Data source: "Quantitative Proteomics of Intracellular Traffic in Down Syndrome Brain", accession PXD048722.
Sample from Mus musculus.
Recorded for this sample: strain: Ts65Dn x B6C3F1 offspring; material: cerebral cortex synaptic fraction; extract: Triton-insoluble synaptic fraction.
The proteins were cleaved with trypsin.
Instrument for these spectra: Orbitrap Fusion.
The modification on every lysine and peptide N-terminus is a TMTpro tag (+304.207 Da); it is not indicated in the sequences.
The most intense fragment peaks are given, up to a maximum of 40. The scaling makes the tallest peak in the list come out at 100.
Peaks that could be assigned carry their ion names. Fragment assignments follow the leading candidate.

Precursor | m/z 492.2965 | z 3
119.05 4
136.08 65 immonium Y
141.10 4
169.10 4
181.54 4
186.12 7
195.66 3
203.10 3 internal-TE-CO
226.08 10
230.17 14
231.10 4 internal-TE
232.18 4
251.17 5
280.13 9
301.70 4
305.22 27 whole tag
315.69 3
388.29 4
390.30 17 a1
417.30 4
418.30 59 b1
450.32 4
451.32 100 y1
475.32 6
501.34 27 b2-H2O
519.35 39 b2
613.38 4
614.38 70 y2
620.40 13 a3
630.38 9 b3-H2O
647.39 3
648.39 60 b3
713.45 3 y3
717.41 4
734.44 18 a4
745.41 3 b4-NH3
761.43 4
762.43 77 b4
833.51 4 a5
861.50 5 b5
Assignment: LTENVYK, probability 99%
Modified residues: only the fixed ones; Formula: C55[13C]14H113N11[15N]4O19; Monoisotopic mass: 1473.8688 Da; Error: -0.8 ppm; Explained intensity: 85%; Bond coverage: 6 of 6; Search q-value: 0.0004; Protein match: BAR/IMD domain-containing adapter protein 2 (Baiap2, Q8BKX1); Residues: 12-18; Taxon: Mus musculus; Order not fixed by the main ion series: none